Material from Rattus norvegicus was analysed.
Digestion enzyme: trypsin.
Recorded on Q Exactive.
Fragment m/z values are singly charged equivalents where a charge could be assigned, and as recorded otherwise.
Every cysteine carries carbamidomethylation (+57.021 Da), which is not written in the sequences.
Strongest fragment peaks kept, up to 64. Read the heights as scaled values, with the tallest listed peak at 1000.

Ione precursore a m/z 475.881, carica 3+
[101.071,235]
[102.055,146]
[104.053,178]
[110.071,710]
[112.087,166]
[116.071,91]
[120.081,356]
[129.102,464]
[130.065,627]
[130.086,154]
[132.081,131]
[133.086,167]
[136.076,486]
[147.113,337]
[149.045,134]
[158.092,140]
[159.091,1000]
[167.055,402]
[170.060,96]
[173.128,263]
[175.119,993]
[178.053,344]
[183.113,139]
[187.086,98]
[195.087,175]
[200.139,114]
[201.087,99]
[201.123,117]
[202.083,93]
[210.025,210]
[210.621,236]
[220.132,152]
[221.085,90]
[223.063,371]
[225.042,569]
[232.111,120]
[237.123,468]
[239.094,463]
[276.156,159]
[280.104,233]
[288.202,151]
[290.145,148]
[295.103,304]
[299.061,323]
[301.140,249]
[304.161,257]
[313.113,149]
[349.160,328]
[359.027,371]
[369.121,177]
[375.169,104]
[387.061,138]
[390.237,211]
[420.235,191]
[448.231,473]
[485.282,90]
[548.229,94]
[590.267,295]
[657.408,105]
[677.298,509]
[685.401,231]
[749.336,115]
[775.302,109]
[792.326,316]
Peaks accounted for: y1 +R 175.12 | y2 +D 290.15 | y4 +NW 590.27 | y5 +S 677.30 | y6 +D 792.33 | b4 349.16 | b5 +V 448.23 | b7 +WD 749.34 | b7^2 375.17 | y1-NH3 158.09 | y6-NH3 775.30 | a5 420.24 | Imm-H 110.07 | Imm-R-NH3 112.09 | Imm-W 159.09
Peptide: PGHGVWDSNWDR
Match probability: 99%
Alternative assignments: none
Modifications: none
Molecular formula: C63H84N20O19
Theoretical neutral mass: 1424.6222 Da
Bond coverage: 7 of 11
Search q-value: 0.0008
Precursor neutral mass: 1424.621 Da
Order not shown by the fragments: P1-G4, N9-W10